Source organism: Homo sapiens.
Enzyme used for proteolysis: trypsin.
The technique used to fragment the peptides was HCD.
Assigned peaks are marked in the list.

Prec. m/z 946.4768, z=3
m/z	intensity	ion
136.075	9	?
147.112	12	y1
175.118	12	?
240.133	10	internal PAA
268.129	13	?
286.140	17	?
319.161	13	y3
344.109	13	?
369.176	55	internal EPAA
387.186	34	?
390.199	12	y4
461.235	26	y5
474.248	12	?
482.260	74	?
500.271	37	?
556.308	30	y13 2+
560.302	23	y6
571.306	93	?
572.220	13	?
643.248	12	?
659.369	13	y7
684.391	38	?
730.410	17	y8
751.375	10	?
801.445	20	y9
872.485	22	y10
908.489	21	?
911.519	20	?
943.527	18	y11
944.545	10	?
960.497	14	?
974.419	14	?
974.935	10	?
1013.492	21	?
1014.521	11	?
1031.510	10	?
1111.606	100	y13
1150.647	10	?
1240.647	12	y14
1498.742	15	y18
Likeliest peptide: [+43.0058]-ATATIALQVNGQQGGGSEPAAAAAVVAAGDK 90%
Modified residues: carbamylation on the N-terminus | Elemental formula: C118H197N37O44 | Monoisotopic mass: 2836.4315 Da | Backbone bonds with an ion: 13 of 30 | Protein match: Poly(U)-binding-splicing factor PUF60 (PUF60, Q9UHX1) | Protein positions: 2-32 | Protein's organism: Homo sapiens